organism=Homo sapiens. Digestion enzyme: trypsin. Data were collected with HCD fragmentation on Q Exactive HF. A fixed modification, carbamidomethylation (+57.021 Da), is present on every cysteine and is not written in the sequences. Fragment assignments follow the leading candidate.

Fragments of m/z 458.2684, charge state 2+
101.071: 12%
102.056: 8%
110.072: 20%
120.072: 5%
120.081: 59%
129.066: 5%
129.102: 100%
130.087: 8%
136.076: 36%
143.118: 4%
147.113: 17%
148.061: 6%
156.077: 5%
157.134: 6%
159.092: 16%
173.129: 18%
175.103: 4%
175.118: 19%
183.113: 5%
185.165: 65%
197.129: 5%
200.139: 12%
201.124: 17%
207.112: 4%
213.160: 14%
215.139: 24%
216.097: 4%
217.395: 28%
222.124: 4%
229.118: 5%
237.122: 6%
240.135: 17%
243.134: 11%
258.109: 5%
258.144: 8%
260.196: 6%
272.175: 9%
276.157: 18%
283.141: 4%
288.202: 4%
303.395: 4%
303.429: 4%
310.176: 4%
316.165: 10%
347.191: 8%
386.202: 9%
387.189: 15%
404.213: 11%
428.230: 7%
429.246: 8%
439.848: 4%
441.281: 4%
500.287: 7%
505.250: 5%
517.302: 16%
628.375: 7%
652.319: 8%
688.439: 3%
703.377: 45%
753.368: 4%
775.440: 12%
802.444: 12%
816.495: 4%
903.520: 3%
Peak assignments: 147.113 [y1 +K], 276.157 [y2 +E], 404.213 [y3 +Q], 517.302 [y4 +L], 703.377 [y5 +W], 802.444 [y6 +V], 213.160 [b2 +IV], 129.102 [y1-H2O], 130.087 [y1-NH3], 258.144 [y2-H2O], 386.202 [y3-H2O], 387.189 [y3-NH3], 185.165 [a2], 428.230 [internal WLQ], 101.071 [Imm-Q], 102.056 [Imm-E], 159.092 [Imm-W]
Leading candidate: IVWLQEK, 0.99
Modifications: none; Intensity explained: 46%; Backbone bonds with an ion: 6 of 6; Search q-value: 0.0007; Source protein: Thimet oligopeptidase (THOP1, P52888); Position in protein: 122-128; Organism: Homo sapiens; Neutral mass: 914.522 Da; Order taken from the database: none